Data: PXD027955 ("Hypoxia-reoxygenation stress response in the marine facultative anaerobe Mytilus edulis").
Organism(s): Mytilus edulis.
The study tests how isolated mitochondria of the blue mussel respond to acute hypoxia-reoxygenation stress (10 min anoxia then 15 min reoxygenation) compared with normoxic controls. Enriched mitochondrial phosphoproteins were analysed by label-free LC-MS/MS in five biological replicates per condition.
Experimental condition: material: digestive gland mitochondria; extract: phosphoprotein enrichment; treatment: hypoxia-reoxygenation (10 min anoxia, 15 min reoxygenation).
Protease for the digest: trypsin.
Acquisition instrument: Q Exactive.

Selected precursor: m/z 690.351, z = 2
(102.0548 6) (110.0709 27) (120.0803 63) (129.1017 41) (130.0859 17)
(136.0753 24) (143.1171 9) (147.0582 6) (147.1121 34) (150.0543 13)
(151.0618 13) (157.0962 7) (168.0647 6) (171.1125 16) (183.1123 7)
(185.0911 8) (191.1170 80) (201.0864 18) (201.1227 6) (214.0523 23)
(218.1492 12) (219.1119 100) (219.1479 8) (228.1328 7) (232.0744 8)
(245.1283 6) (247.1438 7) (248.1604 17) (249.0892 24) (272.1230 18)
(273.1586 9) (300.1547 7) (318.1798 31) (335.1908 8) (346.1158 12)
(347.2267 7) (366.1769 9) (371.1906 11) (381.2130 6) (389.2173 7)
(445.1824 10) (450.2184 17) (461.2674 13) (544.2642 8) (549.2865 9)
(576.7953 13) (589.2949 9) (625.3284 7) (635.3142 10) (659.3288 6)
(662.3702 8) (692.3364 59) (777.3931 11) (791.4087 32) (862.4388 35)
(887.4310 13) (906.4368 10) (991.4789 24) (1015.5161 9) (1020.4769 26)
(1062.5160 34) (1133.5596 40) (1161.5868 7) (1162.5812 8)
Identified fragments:
y1 147.1121
y2 248.1604
y3 347.2267
y4 461.2674
y5 635.3142
y6 692.3364
y7 791.4087
y8 862.4388
y9 991.4789
y10 1062.5160
y11 1161.5868
b2 219.1119
b3 318.1798
b4 389.2173
b6 589.2949
y1-H2O 129.1017
y1-NH3 130.0859
a2 191.1170
internal-VA-CO 143.1171
internal-VG 157.0962
internal-VA 171.1125
internal-VT-H2O 183.1123
internal-AE 201.0864
internal-VT 201.1227
internal-FV-CO 219.1479
internal-AVG 228.1328
internal-GC(+71.04) 232.0744
internal-FV 247.1438
internal-AEA 272.1230
internal-VAE 300.1547
internal-GC(+71.04)N 346.1158
internal-VAEA 371.1906
internal-VGC(+71.04)N 445.1824
imm(E) 102.0548
imm(F) 120.0803
y11 iso1 1162.5812
Putative peptide: AFVAEAVGC(+71.04)NVTK - 90%
Share of listed intensity explained: 68%
Cleavages seen: 11 of 12
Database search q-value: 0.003
Taxon: Mytilus edulis